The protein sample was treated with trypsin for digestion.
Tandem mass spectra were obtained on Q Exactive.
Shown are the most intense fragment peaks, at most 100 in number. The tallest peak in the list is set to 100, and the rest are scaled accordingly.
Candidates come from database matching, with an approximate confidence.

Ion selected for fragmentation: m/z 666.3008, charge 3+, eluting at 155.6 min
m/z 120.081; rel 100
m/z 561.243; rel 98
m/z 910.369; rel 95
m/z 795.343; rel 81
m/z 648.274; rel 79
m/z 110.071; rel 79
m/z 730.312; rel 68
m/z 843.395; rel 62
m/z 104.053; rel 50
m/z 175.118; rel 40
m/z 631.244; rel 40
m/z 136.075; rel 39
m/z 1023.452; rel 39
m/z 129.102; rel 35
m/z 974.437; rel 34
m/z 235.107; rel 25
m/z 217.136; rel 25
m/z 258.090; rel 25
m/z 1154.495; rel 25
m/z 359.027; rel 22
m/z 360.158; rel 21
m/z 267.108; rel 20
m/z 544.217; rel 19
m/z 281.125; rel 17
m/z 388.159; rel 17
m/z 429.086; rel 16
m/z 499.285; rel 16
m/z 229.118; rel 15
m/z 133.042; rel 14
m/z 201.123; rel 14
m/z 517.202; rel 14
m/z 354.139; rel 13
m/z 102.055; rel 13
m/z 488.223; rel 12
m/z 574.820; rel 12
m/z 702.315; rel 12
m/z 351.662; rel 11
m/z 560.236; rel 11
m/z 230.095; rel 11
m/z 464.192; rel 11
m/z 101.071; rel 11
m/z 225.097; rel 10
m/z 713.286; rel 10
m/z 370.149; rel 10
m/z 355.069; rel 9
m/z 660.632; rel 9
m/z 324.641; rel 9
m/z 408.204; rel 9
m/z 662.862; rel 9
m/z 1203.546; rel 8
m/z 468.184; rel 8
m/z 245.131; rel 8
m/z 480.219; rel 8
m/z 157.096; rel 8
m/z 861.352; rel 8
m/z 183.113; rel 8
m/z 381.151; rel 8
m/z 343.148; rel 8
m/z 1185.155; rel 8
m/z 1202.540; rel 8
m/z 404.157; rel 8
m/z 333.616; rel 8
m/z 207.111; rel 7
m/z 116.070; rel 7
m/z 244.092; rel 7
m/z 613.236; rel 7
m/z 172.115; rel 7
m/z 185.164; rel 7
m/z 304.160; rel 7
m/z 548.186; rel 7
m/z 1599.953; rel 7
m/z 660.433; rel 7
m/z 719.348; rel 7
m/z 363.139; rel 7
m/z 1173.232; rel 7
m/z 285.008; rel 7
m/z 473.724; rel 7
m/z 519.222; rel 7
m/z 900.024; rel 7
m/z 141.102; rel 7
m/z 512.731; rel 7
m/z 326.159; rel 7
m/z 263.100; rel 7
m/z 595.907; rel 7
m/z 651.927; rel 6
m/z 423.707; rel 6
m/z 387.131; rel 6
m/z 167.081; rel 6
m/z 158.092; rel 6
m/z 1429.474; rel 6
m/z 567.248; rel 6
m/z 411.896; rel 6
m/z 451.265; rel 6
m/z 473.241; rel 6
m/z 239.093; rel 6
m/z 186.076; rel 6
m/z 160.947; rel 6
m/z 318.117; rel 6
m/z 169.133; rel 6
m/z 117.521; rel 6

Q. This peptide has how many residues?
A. It contains 16 residues.

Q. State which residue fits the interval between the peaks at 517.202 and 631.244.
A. Difference 114.042, in line with asparagine (N) (residue mass 114.043).

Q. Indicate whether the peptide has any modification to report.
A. Reportable modification: yes; carbamidomethylation on C14.

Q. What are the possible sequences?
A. YSHENVIMLDFSPC[+57.0215]ER (prob. 0.99)

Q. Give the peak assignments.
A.
102.055,immonium E
104.053,immonium M
110.071,immonium H
120.081,immonium F
133.042,immonium C(cam)
136.075,immonium Y
158.092,y1-NH3+
175.118,y1+
201.123,int(LD-CO)
207.111,int(FS-CO)
217.136,int(IM-CO)
225.097,int(SH)
229.118,int(LD)
230.095,int(PC[+57.0215]-CO)
235.107,int(FS)
244.092,int(EN)
245.131,int(IM)
258.090,int(PC[+57.0215])
263.100,int(DF)
267.108,int(HE)
281.125,y4++
304.160,y2+
324.641,y5++
354.139,int(SHE)
360.158,int(MLD)
363.139,int(HEN-H2O)
370.149,b3-H2O+
381.151,int(HEN)
387.131,int(PC[+57.0215]E)
388.159,b3+
464.192,y3+
468.184,int(SHEN)
473.241,int(IMLD)
480.219,int(HENV)
517.202,b4+
544.217,y4-NH3+
561.243,y4+
613.236,b5-H2O+
631.244,b5+
648.274,y5+
702.315,a6+
713.286,b6-NH3+
730.312,b6+
795.343,y6+
843.395,b7+
910.369,y7+
974.437,b8+
1023.452,y8+
1154.495,y9+
1202.540,b10+
1203.546,b10+ isotope

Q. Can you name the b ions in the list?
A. b3, b4, b5, b6, b7, b8 and b10.